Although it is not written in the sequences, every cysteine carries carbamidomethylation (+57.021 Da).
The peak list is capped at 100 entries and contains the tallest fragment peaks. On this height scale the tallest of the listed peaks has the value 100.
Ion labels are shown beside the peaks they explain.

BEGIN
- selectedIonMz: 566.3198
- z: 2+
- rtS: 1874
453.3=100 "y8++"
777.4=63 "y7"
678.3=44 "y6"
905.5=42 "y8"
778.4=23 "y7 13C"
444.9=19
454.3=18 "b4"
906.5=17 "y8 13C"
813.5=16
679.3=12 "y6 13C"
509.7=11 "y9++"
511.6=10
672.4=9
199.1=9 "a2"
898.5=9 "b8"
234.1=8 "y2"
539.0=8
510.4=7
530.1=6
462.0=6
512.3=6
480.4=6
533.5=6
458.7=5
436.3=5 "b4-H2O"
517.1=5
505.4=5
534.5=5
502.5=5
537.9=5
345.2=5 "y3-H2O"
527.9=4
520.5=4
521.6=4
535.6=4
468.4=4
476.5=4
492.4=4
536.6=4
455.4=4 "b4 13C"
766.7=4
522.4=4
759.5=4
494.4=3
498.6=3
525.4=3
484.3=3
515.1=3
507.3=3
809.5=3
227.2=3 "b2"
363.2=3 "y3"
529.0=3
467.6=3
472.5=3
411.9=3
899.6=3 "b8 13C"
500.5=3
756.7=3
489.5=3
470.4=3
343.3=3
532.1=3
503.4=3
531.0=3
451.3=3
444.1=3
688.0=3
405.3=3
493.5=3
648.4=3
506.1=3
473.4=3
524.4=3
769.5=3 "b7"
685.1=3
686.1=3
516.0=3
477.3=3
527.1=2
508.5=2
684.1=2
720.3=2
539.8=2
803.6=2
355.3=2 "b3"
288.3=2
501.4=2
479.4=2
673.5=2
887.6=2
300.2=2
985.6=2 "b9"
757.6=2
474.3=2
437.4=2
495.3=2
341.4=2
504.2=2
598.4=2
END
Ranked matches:
  LIKVDAEESK, 90%
Modified residues: none; Calculated monoisotopic mass: 1130.6183 Da; Precursor mass error: +6.0 ppm; Explained intensity: 56%; Backbone bonds with an ion: 7 of 9; Protein match: Thioredoxin domain-containing protein (mhp009, Q602E1); Residues: 616-625

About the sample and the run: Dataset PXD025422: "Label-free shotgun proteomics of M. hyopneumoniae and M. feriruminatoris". Species listed for the study: Mesomycoplasma hyopneumoniae 232 and Mycoplasma feriruminatoris. The proteins were cleaved with trypsin. Run on LTQ Orbitrap Velos, fragmented with CID. Fragment masses are of low resolution, good to about 0.5 m/z.